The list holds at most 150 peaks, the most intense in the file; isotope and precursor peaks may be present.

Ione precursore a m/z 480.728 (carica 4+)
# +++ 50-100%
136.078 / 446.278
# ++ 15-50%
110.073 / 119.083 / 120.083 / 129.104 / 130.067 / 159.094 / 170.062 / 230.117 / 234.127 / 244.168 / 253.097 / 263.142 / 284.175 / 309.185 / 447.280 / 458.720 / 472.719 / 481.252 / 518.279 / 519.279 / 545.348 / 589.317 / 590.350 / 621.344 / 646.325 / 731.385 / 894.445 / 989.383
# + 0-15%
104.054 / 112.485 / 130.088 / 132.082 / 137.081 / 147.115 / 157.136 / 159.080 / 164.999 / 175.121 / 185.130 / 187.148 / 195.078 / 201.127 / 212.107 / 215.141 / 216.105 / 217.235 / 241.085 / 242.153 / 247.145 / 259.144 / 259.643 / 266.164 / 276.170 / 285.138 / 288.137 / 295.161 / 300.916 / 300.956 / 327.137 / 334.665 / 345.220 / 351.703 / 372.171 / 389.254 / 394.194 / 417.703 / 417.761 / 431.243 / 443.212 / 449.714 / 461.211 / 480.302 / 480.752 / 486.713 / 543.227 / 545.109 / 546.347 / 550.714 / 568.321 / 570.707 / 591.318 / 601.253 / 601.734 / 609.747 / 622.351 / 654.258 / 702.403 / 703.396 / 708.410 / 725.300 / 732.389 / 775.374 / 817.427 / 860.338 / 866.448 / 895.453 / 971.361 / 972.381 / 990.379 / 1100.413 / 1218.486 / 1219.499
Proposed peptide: TQEEFHEAMDLASFHK
Reliability: firm
Modified residues: none
Molecular formula: C84H122N22O28S
Theoretical neutral mass: 1918.8520 Da
Cleavages seen: 9 of 15
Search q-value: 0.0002
Species: Carnobacterium divergens
Precursor neutral mass: 1918.883 Da
Order not fixed by the main ion series: T1-Q2, E3-A8
Fragment matches: y4 (518.279); y5 (589.317); b2 (230.117); immonium F (120.083); y1-H2O (129.104); immonium H (110.073); y2 (284.175); y4 13C (519.279); y2-H2O (266.164); b10^2 (609.747); immonium M (104.054); b10 (1218.486); y3 (431.243); y1 (147.115); y6 (702.403); b8^2 (486.713); ASFH internal (443.212); y7 (817.427); SFH internal (372.171); y6^2 (351.703); y4^2 (259.643); b10 13C (1219.499); y5^2 (295.161); b9-H2O^2 (543.227); b2-H2O (212.107); y1-NH3 (130.088)
Likely interfering peptide: KLYYYYVGITR, charge 3, m/z 480.27; its peaks: y1 (175.121); y2 (276.170); y3 (389.254); y4 (446.278); y5 (545.348); b4 (568.321); y6 (708.410); b5 (731.385); b6 (894.445)

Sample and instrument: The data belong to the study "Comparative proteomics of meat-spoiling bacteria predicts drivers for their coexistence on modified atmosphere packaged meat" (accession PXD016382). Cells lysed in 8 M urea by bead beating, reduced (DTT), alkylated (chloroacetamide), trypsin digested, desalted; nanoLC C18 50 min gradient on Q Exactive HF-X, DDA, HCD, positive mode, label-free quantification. Sample details: material: bacterial cells; medium: meat simulation medium; time: exponential growth phase. Protein cleavage by trypsin. Setup: Q Exactive HF-X, HCD.